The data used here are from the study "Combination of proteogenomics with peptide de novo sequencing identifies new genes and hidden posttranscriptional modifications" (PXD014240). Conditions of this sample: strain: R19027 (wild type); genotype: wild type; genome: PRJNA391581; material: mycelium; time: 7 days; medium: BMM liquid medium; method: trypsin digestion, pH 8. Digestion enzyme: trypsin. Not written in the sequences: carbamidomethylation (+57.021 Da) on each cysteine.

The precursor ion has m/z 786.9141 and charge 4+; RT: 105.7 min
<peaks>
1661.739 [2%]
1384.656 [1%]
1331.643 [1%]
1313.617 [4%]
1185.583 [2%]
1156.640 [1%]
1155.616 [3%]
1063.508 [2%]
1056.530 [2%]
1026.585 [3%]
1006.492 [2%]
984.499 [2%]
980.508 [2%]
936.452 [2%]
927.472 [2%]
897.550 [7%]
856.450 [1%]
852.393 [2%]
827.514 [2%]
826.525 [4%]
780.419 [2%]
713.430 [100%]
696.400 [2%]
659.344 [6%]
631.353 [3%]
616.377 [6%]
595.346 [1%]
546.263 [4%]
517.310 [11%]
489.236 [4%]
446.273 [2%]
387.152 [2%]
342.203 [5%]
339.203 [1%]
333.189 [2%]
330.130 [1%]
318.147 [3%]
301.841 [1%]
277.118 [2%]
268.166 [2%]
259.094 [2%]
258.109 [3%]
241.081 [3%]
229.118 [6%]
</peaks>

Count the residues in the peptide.
Residues: 29.

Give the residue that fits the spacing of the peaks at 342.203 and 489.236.
A residue mass of 147.035, that of methionine (M) with oxidation, matches the observed gap of 147.033.

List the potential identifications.
DLLM(+15.99)GIFEAGFEKPSPIQEEAIPVALTGR, 0.99

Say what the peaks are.
333.189: y3
446.273: y4
517.310: y5
616.377: y6
713.430: y7
826.525: y8
897.550: y9
1026.585: y10
780.419: y22^3+
229.118: b2
342.203: b3
489.236: b4
546.263: b5
659.344: b6
1006.492: b9
1063.508: b10
696.400: y7-NH3
595.346: b6-CH4SO
631.353: a6
241.081: internal EE-H2O
258.109: internal QE
259.094: internal EE
268.166: internal PVA
277.118: internal FE
318.147: internal LM(+15.99)G
330.130: internal EEA
339.203: internal PIQ
387.152: internal QEE

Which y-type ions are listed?
y3, y4, y5, y6, y7, y8, y9, y10 and y22.